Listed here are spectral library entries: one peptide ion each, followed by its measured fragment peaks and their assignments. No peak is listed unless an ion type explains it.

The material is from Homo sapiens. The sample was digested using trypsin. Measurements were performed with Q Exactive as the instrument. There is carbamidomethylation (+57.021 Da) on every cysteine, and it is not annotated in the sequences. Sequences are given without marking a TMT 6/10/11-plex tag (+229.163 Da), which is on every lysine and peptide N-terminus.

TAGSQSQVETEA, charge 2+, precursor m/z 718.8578
198.087 = 25 = int AGS-H2O
201.086 = 46 = y2-H2O
216.097 = 27 = int AGS
230.170 = 100 = cleaved tag
303.223 = 11 = a1
331.217 = 37 = b1
402.254 = 32 = b2
459.275 = 67 = b3
518.314 = 19 = a4
528.296 = 36 = b4-H2O
546.307 = 77 = b4
646.370 = 28 = a5
656.354 = 15 = b5-H2O
674.365 = 92 = b5
733.400 = 13 = a6
743.386 = 42 = b6-H2O
761.397 = 60 = b6
861.461 = 38 = a7
871.444 = 23 = b7-H2O
889.455 = 94 = b7
988.523 = 11 = b8
1117.566 = 8 = b9
Confidence: firm